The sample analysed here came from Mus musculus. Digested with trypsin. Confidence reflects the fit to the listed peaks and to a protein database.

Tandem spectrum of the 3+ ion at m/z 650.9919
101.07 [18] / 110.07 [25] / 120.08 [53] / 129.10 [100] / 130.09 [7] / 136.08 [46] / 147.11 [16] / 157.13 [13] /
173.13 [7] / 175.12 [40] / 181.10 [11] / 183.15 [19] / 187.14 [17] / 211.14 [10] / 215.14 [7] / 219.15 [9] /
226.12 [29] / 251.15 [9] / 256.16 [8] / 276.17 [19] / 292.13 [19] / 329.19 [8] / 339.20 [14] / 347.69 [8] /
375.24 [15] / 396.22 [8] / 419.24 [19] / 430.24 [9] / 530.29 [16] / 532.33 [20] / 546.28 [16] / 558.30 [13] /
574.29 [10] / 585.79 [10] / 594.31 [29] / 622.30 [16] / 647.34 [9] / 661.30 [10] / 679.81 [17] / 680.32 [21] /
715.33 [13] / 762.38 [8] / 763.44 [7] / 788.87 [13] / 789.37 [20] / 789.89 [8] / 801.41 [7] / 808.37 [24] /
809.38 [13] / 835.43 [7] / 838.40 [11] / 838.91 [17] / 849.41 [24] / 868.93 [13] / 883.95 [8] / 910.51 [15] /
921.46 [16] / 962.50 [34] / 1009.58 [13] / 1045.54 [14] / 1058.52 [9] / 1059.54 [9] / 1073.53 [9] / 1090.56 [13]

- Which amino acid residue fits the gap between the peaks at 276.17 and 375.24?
  The gap comes to 99.07. The residue that fits is valine (V), residue mass 99.07.

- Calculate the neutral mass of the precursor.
  In daltons, 1949.954, from (m/z − 1.00728) × 3.

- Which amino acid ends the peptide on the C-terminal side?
  Arginine, symbol R.

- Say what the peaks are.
  - 101.07: immonium Q
- 110.07: immonium H
- 120.08: immonium F
- 175.12: y1
- 276.17: b2
- 375.24: b3
- 546.28: y4
- 622.30: y10(2+)
- 661.30: y5
- 679.81: y11(2+)
- 680.32: y11(2+) iso1
- 715.33: y12(2+)
- 788.87: y13(2+)
- 789.37: y13(2+) iso1
- 808.37: y6
- 838.40: y14(2+)
- 838.91: y14(2+) iso1
- 921.46: y7
- 1058.52: y8

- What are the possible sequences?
  FKVFAN(+0.98)GQHLFDFSHR
Confidence: almost certain
Runners-up: none